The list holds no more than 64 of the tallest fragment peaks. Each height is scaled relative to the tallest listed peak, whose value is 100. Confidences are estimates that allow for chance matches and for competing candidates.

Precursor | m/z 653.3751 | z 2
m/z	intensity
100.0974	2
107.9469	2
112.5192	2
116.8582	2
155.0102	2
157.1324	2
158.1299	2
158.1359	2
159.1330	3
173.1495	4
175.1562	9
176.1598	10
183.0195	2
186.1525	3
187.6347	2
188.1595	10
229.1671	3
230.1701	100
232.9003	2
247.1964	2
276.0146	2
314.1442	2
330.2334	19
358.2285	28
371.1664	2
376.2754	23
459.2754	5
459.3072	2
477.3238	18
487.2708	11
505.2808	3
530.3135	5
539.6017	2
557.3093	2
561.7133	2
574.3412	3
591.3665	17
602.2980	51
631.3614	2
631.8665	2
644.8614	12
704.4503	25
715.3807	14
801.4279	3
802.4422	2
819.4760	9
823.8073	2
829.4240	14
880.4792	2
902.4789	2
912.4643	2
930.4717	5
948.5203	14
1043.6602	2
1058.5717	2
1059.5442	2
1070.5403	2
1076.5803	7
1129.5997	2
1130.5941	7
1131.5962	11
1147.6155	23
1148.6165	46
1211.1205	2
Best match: [+229.1629]-QEDLNTK[+229.1629], probability 99%
PTMs: a TMT 6/10/11-plex tag on the N-terminus and a TMT 6/10/11-plex tag on K7
Formula: C50[13C]8H98N12[15N]2O19
Bonds covered: 6 of 6
Protein's organism: Oryctolagus cuniculus
Precursor neutral mass: 1304.736 Da
Order taken from the database: none
Fragment annotation:
100.0974	2	?
107.9469	2	?
112.5192	2	?
116.8582	2	?
155.0102	2	?
157.1324	2	?
158.1299	2	?
158.1359	2	?
159.1330	3	?
173.1495	4	?
175.1562	9	?
176.1598	10	?
183.0195	2	?
186.1525	3	?
187.6347	2	?
188.1595	10	?
229.1671	3	?
230.1701	100	intact tag
232.9003	2	?
247.1964	2	?
276.0146	2	?
314.1442	2	?
330.2334	19	a1
358.2285	28	b1
371.1664	2	?
376.2754	23	y1
459.2754	5	a2
459.3072	2	?
477.3238	18	y2
487.2708	11	b2
505.2808	3	?
530.3135	5	?
539.6017	2	?
557.3093	2	?
561.7133	2	?
574.3412	3	y3-17
591.3665	17	y3
602.2980	51	b3
631.3614	2	?
631.8665	2	?
644.8614	12	parent-17^2+
704.4503	25	y4
715.3807	14	b4
801.4279	3	a5
802.4422	2	?
819.4760	9	y5
823.8073	2	?
829.4240	14	b5
880.4792	2	?
902.4789	2	a6
912.4643	2	b6-18
930.4717	5	b6
948.5203	14	y6
1043.6602	2	?
1058.5717	2	?
1059.5442	2	?
1070.5403	2	?
1076.5803	7	?
1129.5997	2	?
1130.5941	7	?
1131.5962	11	?
1147.6155	23	?
1148.6165	46	?
1211.1205	2	?

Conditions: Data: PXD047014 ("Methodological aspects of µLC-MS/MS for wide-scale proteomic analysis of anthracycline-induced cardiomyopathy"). The sample was obtained from Oryctolagus cuniculus. Sample conditions: strain: New Zealand White; material: left ventricular myocardium; tmt channels: daunorubicin-treated and saline control, 3 animals each. The protease here was trypsin. Recorded with HCD fragmentation (instrument: Q Exactive).